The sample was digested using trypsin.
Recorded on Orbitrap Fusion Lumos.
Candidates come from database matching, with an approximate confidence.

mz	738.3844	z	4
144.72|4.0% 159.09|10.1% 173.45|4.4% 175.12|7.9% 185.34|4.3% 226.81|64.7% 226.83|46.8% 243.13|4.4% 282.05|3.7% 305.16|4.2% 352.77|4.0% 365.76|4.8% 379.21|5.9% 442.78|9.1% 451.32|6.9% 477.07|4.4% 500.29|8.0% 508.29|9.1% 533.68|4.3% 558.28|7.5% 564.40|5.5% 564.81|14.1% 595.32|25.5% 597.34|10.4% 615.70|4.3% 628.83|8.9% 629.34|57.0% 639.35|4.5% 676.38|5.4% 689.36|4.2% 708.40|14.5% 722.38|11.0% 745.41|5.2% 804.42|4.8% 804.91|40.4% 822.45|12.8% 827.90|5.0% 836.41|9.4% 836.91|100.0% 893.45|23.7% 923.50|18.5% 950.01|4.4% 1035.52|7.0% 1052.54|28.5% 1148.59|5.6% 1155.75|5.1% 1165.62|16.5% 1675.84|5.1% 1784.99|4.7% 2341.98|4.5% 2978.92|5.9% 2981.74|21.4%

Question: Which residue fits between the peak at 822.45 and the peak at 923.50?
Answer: Measured gap 101.05 versus residue mass 101.05: a match to threonine (T).

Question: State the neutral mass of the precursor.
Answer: Computed: 2949.508 Da. Method: (m/z − 1.00728) × 4.

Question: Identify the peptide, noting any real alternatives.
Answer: [+304.2071]-M[+15.9949]K[+304.2071]DEEWNDIIETNLSSVFR 0.99

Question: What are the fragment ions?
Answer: 175.12 -> y1 | 508.29 -> y4 | 595.32 -> y5 | 708.40 -> y6 | 822.45 -> y7 | 923.50 -> y8 | 1052.54 -> y9 | 1165.62 -> y10 | 442.78 -> b2++ | 500.29 -> b3++ | 564.81 -> b4++ | 629.34 -> b5++ | 722.38 -> b6++ | 836.91 -> b8++ | 893.45 -> b9++ | 305.16 -> y2-NH3 | 1035.52 -> y9-NH3 | 1148.59 -> y10-NH3 | 1675.84 -> y14-H2O | 827.90 -> b8-H2O++ | 243.13 -> int. IE | 159.09 -> imm. W